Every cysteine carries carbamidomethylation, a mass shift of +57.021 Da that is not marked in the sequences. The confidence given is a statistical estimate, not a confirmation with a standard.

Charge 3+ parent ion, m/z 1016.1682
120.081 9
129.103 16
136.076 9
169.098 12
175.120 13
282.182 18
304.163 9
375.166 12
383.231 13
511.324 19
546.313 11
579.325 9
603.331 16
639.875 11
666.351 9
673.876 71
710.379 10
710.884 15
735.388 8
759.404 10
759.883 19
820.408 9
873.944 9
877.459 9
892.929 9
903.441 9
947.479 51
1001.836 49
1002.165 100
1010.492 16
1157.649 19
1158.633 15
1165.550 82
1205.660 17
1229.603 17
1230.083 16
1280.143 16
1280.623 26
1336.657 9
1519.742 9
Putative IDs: {"(carb)-YPALTKPENQDIDWTLLEGETREER": "fairly confident"}
PTMs: carbamylation on the N-terminus
Elemental formula: C132H204N36O47
Calculated mass: 3045.4680 Da
Backbone bonds with an ion: 9 of 24
From protein: Plastin-3 (PLS3, P13797)
Position in protein: 377-401
Protein's organism: Homo sapiens
Observed mass: 3045.483 Da
Order taken from the database: P2-A3, T5-K6, P7-D11, I12-D13, W14-T21, R22-E23
Interpreted peaks: y19 2+ (1165.550); y24 3+ (947.479); y12 2+ (759.883); internal PALTK (511.324); internal PAL (282.182); b21 2+ (1229.603); y21 2+ (1280.143); parent-NH3 3+ (1010.492); y1 (175.120); internal PALT (383.231); b3 (375.166); y22 2+ (1336.657); imm(Y) (136.076); y14 2+ (873.944); y2 (304.163)

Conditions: The sample was sourced from Homo sapiens. Recorded for this sample: material: cell line; strain: IGROV1CP. Digestion of the proteins employed trypsin. The peptide ions were fragmented by HCD.